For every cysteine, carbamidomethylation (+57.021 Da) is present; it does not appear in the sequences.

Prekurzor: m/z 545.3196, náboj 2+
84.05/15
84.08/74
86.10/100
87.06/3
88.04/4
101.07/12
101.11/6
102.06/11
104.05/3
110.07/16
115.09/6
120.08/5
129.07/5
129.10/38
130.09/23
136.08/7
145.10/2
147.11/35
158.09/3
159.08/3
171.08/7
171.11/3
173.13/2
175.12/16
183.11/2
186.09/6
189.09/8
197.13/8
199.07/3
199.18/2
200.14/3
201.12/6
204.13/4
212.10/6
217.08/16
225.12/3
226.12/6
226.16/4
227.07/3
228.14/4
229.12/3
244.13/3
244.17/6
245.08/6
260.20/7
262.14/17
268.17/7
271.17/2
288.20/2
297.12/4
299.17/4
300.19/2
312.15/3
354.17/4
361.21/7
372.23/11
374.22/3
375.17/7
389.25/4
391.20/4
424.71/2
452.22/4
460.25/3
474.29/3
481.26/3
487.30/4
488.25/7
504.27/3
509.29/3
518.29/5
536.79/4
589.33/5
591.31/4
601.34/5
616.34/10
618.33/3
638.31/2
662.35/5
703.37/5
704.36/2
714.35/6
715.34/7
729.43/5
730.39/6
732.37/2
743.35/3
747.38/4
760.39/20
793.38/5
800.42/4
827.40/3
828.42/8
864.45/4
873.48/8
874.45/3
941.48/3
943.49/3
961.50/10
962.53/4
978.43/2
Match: KPNYLIVDK (prob. 99%)
Chemical formula: C51H84N12O14; Monoisotopic mass: 1088.6230 Da; Precursor mass error: +1.5 ppm; Share of listed intensity explained: 45%; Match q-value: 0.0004; Measured neutral mass: 1088.625 Da; Residues the ladder does not order: K1-P2, N3-L5
Ion assignments: 84.08 (immonium K-17) | 86.10 (immonium L/I) | 87.06 (immonium N) | 88.04 (immonium D) | 101.11 (a1) | 129.10 (y1-18) | 130.09 (y1-17) | 136.08 (immonium Y) | 147.11 (y1) | 226.16 (b2) | 244.13 (y2-18) | 262.14 (y2) | 361.21 (y3) | 375.17 (int PNY) | 391.20 (int NYL) | 474.29 (y4) | 601.34 (int PNYLI) | 616.34 (b5) | 729.43 (b6)
Likely also present: TDLGNAETIR, 2+, precursor 545.28. Ions: 175.12 (y1) | 217.08 (b2) | 389.25 (y3) | 518.29 (y4) | 589.33 (y5) | 703.37 (y6) | 760.39 (y7) | 873.48 (y8)

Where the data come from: Enzymatic digestion was performed using trypsin. Peptide fragmentation: HCD.